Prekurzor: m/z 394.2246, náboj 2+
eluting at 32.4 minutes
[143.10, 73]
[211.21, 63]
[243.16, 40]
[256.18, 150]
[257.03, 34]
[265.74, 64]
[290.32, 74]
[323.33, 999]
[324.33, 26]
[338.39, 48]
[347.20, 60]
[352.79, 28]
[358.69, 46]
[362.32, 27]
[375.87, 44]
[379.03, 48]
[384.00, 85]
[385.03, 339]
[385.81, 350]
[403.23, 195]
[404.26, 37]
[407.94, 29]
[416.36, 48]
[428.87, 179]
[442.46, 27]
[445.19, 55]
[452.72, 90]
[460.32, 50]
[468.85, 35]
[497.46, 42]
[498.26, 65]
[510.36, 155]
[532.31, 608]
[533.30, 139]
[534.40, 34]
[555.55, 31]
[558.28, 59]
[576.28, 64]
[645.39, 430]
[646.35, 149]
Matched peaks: 323.33 = y5++; 532.31 = y4+; 645.39 = y5+; 385.03 = parent-H2O++; 403.23 = y3+; 256.18 = b3+; 646.35 = y5+ isotope; 533.30 = y4+ isotope; 143.10 = b2+; 498.26 = b5+; 358.69 = y6++; 404.26 = y3+ isotope
Top candidate: AAIEIDR, probability 0.98
Mods: none | Monoisotopic mass: 786.4236 Da | Error: +14.1 ppm | Measured neutral mass: 786.435 Da

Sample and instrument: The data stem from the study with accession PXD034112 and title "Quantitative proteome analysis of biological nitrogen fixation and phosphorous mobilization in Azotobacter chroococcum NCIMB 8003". Cleaved with trypsin. Spectra were acquired by CID fragmentation; the instrument was Orbitrap Fusion. MS2 resolution: low (0.5 m/z tolerance).